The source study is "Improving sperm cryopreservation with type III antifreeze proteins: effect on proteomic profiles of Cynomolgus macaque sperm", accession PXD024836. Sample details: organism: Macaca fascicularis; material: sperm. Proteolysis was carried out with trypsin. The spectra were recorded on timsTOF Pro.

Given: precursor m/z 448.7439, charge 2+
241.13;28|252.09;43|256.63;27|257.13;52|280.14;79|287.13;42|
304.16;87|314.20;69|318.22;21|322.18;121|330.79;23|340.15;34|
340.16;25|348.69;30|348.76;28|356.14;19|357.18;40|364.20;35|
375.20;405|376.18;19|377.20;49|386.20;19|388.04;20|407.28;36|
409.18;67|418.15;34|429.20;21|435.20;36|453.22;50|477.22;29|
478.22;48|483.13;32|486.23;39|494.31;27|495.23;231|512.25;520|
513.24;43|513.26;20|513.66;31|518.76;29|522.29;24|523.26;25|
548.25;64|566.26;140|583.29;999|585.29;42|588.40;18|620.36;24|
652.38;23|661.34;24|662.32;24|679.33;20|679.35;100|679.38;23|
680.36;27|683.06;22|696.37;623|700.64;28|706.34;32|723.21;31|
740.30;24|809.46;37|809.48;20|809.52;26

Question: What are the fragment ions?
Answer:
304.16  y2+ +ER
375.20  y3+ +A
512.25  y4+ +H
256.63  y4++
583.29  y5+ +A
696.37  y6+ +L
348.69  y6++
809.46  y7+ +L
314.20  b3+ +SLL
522.29  b5+ +AH
287.13  y2-NH3+
357.18  y3-H2O+
495.23  y4-NH3+
566.26  y5-NH3+
679.35  y6-NH3+
494.31  a5+
280.14  int. AHA
322.18  int. LAH
409.18  int. AHAE

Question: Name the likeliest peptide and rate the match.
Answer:
- SLLAHAER (very high, 99%)